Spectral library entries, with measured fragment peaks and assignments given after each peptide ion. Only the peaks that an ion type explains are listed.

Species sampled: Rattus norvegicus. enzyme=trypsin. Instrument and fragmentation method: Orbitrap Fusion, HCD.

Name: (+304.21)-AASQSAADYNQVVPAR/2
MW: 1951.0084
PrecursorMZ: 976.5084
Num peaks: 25
136.076 7 immonium Y
175.119 28 y(1)
278.113 5 int(YN)
305.214 14 whole tag
326.182 17 y(3)-NH3
343.209 30 y(3)
348.256 26 a(1)
376.251 53 b(1)
406.172 6 int(YNQ)
442.276 11 y(4)
447.288 21 b(2)
505.239 5 int(YNQV)
534.321 20 b(3)
644.368 8 b(4)-H2O
662.379 18 b(4)
749.409 12 b(5)
820.446 10 b(6)
891.486 6 b(7)
946.510 100 y(8)
1006.513 16 b(8)
1061.534 6 y(9)
1290.640 10 y(12)
1411.671 5 b(11)
1505.729 14 y(14)
1576.761 14 y(15)
Certainty: secure, 99%